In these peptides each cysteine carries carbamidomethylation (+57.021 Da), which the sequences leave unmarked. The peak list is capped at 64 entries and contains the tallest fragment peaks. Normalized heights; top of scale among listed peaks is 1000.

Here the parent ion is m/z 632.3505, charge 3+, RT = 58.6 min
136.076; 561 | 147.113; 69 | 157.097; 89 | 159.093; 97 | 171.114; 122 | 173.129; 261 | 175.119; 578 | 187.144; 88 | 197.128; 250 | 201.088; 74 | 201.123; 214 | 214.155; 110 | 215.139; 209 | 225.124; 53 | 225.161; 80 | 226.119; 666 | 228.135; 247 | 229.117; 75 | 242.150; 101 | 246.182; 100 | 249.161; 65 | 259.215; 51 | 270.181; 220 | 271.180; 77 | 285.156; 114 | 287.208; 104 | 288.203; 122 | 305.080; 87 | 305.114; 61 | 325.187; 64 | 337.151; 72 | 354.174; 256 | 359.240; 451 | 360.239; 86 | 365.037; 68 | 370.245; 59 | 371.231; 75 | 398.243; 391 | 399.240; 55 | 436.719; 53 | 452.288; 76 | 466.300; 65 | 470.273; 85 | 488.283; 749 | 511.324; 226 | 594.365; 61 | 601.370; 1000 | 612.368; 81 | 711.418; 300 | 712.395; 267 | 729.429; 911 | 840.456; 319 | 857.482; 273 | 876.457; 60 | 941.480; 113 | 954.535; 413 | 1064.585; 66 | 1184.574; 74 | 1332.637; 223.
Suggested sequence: LGVQITVDDPQQLEAIR, 0.99
PTMs: none
Theoretical neutral mass: 1894.0160 Da
Error: +7.2 ppm
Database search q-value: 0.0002
Protein match: T-complex protein 1 subunit alpha (SMACR_01159, A0A8S8ZE46)
Protein positions: 248-264
Protein's organism: Sordaria macrospora
Fragment annotation: 157.097: internal-GV, 171.114: b2, 173.129: internal-TV-CO, 175.119: y1, 187.144: internal-IT-CO, 197.128: internal-IT-H2O, 201.088: internal-EA, 201.123: internal-TV, 214.155: internal-QI-CO, 215.139: internal-IT, 226.119: internal-PQ, 228.135: internal-VQ, 242.150: internal-QI, 270.181: b3, 271.180: y2-NH3, 285.156: internal-GVQ, 288.203: y2, 354.174: internal-PQQ, 359.240: y3, 370.245: a4, 398.243: b4, 470.273: y4-H2O, 488.283: y4, 511.324: b5, 594.365: b6-H2O, 601.370: y5, 612.368: b6, 711.418: y6-H2O, 712.395: y6-NH3, 729.429: y6, 840.456: y7-NH3, 857.482: y7, 941.480: b9, 954.535: y8, 1184.574: y10

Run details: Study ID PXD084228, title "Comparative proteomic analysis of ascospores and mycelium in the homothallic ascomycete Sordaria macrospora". The sample was prepared from Sordaria macrospora. Enzymatic digestion was performed using trypsin. Fragmentation: HCD; instrument: Q Exactive HF.